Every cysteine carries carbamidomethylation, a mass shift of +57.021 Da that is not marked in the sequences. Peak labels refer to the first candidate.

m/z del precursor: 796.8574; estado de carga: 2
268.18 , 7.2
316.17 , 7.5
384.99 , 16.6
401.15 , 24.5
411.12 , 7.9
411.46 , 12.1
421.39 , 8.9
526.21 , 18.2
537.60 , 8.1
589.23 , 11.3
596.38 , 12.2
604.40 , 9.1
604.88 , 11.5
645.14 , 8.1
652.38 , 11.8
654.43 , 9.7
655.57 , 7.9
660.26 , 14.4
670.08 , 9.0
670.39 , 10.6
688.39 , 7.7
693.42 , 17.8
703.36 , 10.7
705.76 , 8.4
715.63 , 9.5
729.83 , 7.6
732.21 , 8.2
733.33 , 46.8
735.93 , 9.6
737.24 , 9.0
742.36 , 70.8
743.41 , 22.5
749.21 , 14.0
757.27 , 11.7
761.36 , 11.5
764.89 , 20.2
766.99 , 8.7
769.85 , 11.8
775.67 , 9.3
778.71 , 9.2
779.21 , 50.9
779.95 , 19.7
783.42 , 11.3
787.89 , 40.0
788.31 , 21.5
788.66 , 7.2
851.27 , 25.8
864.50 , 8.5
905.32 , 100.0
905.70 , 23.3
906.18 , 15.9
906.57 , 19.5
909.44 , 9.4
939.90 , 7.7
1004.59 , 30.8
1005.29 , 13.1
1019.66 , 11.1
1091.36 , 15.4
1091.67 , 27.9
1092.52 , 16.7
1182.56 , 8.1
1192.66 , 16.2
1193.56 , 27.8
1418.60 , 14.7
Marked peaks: 411.46 y(3); 526.21 y(4); 742.36 y(6); 905.32 y(7); 1004.59 y(8); 1091.67 y(9); 1192.66 y(10); 654.43 y(11)^2; 401.15 b(4); 589.23 b(6); 688.39 b(7); 851.27 b(8); 1182.56 b(11); 1418.60 b(13); 268.18 b(3)-H2O; 670.39 b(7)-H2O; 660.26 b(12)^2 or a(7); 787.89 parent-H2O^2; 743.41 y(6) iso1; 1092.52 y(9) iso1
Peptide: LGDDTSVYSEDHVR
Probability: 0.99
Modified residues: none
Mass error: -7.0 ppm
Matched intensity: 45%
Backbone bonds with an ion: 9 of 13
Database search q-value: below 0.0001
Protein match: Protein kinase domain-containing protein (AB1Y20_010448, A0AB34INQ3)
Position in protein: 181-194
Measured neutral mass: 1591.700 Da
Residues whose order the peaks leave open: L1-D3, S9-E10, H12-V13

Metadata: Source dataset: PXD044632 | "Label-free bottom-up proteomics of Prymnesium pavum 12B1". The sample derives from Prymnesium parvum. Recorded for this sample: strain: 12B1; material: lyophilized cell pellet; extract: tryptic peptides (urea/SDS lysate). Digested with trypsin. Instrument and fragmentation method: Orbitrap Fusion, CID. Low-resolution MS/MS; allow 0.5 m/z on fragment masses.